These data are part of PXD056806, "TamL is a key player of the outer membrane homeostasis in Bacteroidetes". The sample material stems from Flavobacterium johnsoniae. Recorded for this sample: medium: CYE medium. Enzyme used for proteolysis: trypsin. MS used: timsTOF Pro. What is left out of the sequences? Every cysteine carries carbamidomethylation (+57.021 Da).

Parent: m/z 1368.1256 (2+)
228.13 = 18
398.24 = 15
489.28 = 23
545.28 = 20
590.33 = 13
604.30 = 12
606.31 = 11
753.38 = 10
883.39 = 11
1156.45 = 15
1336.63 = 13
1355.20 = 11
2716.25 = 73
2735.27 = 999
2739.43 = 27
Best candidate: INAVM[+15.9949]PDGTAVTTMDAQSYYTTVGGR
Match probability: 55%
Precursor neutral mass: 2734.237 Da
Annotation:
228.13,b2
398.24,b4
489.28,y5
545.28,b5
590.33,y6
753.38,y7
2735.27,precursor